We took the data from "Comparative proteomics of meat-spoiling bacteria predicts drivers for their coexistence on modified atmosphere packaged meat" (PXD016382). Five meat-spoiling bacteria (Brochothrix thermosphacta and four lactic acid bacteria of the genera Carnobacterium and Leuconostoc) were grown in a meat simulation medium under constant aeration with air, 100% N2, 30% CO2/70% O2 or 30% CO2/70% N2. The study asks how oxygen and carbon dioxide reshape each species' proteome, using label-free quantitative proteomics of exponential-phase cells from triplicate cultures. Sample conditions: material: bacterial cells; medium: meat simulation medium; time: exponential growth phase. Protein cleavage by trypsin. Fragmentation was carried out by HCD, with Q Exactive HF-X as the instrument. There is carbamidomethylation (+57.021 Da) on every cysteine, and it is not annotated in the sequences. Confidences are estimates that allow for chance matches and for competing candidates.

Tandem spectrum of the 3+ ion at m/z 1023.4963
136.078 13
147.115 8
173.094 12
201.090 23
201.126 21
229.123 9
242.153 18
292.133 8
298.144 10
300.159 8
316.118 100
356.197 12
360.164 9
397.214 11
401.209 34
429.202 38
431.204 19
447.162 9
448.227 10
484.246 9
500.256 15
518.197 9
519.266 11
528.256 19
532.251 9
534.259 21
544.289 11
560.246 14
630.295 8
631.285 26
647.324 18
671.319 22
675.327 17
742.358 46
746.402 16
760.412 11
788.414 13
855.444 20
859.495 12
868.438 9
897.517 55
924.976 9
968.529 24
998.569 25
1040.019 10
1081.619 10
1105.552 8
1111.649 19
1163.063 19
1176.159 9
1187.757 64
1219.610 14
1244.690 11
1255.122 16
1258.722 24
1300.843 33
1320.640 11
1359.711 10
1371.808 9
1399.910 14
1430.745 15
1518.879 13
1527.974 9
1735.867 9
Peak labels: y1 = 147.115; y5 = 534.259; y6 = 671.319; y7 = 742.358; y8 = 855.444; y9 = 968.529; y10 = 1081.619; y11 = 1244.690; y12 = 1359.711; y13 = 1430.745; y16 = 1735.867; y16^2 = 868.438; y17^2 = 924.976; y19^2 = 1040.019; y20^2 = 1105.552; y21^2 = 1163.063; y22^2 = 1219.610; y23^2 = 1255.122; y24^2 = 1320.640; b2 = 201.090; b3 = 316.118; b4 = 429.202; b5 = 560.246; b6 = 631.285; a2 = 173.094; a4 = 401.209; a5 = 532.251; int. LS = 201.126; int. DI = 229.123; int. ALD = 300.159; int. DIM = 360.164; int. DIMA = 431.204; Y immonium = 136.078
Candidate sequences:
1) AEDIMALDMTELSSMADYILIAHGNSEK, 0.99
PTMs: none
Monoisotopic mass: 3067.4188 Da
Intensity explained: 55%
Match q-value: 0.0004
Source protein: Ribosomal silencing factor RsfS (rsfS, A0A2X0QDF1)
Measured neutral mass: 3067.467 Da
Residues the ladder does not order: A1-E2, T10-E11, S13-M15, G24-E27